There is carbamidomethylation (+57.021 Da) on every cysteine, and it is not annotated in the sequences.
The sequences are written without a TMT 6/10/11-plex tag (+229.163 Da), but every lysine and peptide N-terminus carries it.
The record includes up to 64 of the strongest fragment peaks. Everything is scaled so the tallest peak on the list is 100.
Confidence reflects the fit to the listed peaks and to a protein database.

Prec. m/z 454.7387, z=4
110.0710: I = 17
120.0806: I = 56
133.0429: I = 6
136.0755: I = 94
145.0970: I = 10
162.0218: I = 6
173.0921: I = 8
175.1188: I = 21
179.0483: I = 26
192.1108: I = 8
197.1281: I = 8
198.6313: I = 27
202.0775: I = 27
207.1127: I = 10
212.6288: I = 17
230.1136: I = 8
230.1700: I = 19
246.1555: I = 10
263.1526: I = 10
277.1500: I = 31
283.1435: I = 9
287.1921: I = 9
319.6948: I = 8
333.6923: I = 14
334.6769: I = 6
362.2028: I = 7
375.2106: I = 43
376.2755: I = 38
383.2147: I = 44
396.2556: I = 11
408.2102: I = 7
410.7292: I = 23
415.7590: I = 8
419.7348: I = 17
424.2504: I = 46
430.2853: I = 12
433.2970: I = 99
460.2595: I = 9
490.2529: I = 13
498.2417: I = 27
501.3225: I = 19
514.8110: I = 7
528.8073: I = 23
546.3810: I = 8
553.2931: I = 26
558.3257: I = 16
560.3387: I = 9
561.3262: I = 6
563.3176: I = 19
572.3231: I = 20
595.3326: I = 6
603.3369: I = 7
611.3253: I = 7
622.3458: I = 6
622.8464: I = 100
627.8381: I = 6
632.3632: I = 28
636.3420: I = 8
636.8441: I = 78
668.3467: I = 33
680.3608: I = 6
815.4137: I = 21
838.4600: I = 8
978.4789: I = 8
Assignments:
110.0710,immonium H
120.0806,immonium F
136.0755,immonium Y
145.0970,int TA-CO
173.0921,int TA
175.1188,y1
192.1108,y3++
212.6288,b2++
230.1700,cleaved tag
246.1555,y2
277.1500,b3++
287.1921,b1
333.6923,b4++
334.6769,y6++
375.2106,b5-H2O++
383.2147,y3
396.2556,a2
408.2102,y7++
410.7292,b6-H2O++
419.7348,b6++
424.2504,b2
498.2417,y4
553.2931,b3
611.3253,y5
668.3467,y6
815.4137,y7
838.4600,b6
978.4789,y8
Assignment: GHELTAYFGIDHAR 99%
Elemental formula: C79[13C]4H123N22[15N]O23; Calculated mass: 1814.9267 Da; Precursor error: -0.5 ppm; Backbone bonds with an ion: 12 of 13; Cleavage: one end was not made by the enzyme

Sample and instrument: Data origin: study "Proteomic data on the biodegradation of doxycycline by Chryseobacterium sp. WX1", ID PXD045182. The sample under study is from Chryseobacterium sp. P567. Sample details: strain: WX1; material: cells; time: 24 h; medium: doxycycline degradation medium. The digest was prepared with trypsin. Which instrument and fragmentation? Orbitrap Exploris 480 and HCD.